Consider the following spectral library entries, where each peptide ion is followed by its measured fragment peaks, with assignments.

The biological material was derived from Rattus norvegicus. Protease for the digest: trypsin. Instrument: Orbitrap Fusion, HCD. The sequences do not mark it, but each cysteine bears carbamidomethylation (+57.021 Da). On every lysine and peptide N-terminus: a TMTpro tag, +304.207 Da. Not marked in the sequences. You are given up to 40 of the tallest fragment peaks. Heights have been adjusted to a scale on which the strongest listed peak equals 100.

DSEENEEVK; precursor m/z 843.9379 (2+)
mz 173.4984 intens 20;
mz 175.1190 intens 10;
mz 230.1703 intens 19;
mz 232.1771 intens 6;
mz 233.1805 intens 9;
mz 265.1557 intens 7;
mz 267.1624 intens 10;
mz 305.2147 intens 11 (tag ion);
mz 341.1816 intens 6;
mz 420.2416 intens 32 (b1);
mz 451.3201 intens 41 (y1);
mz 507.2735 intens 7 (b2);
mz 550.3890 intens 14 (y2);
mz 557.3007 intens 5;
mz 613.3413 intens 5;
mz 630.3567 intens 6;
mz 636.3162 intens 13 (b3);
mz 660.8575 intens 100;
mz 679.4305 intens 11 (y3);
mz 717.4146 intens 7;
mz 765.3590 intens 11 (b4);
mz 808.4736 intens 7 (y4);
mz 820.4020 intens 5;
mz 834.9321 intens 5 (p-H2O++);
mz 879.4011 intens 8 (b5);
mz 922.5170 intens 8 (y5);
mz 1008.4443 intens 16 (b6);
mz 1137.4861 intens 29 (b7);
mz 1159.5691 intens 6;
mz 1160.5724 intens 10;
mz 1161.5747 intens 10;
mz 1163.5820 intens 10 (y7-NH3);
mz 1165.5898 intens 14;
mz 1166.5898 intens 18;
mz 1236.5560 intens 15 (b8);
mz 1267.6304 intens 6 (y8);
mz 1525.7322 intens 13;
mz 1526.7306 intens 17;
mz 1529.7424 intens 13;
mz 1530.7445 intens 14
Assignment confidence: secure, 99%

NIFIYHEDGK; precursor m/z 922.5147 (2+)
mz 173.4989 intens 29;
mz 175.1190 intens 17;
mz 230.1703 intens 48;
mz 232.1770 intens 10;
mz 233.1803 intens 22;
mz 301.1298 intens 8 (int(YH));
mz 305.2145 intens 47 (tag ion);
mz 323.2164 intens 8;
mz 348.2565 intens 11;
mz 388.2881 intens 16;
mz 391.2628 intens 10 (a1);
mz 418.2988 intens 8;
mz 419.2575 intens 77 (b1);
mz 420.2416 intens 11;
mz 451.3200 intens 44 (y1);
mz 504.3467 intens 30 (a2);
mz 508.3413 intens 59 (y2);
mz 532.3415 intens 54 (b2);
mz 548.3726 intens 17;
mz 553.2717 intens 10;
mz 559.6424 intens 13;
mz 623.3684 intens 28 (y3);
mz 645.4257 intens 9;
mz 651.4146 intens 19 (a3);
mz 679.4099 intens 100 (b3);
mz 752.4106 intens 32 (y4);
mz 764.4990 intens 13 (a4);
mz 792.4937 intens 67 (b4);
mz 889.4701 intens 43 (y5);
mz 927.5634 intens 10 (a5);
mz 955.5560 intens 37 (b5);
mz 1052.5328 intens 35 (y6);
mz 1064.6199 intens 8 (a6);
mz 1092.6168 intens 11 (b6);
mz 1305.6636 intens 10;
mz 1312.6833 intens 14 (y8);
mz 1336.6852 intens 16 (b8);
mz 1682.8745 intens 12;
mz 1686.8966 intens 9;
mz 1687.8964 intens 12
Assignment confidence: secure, 99%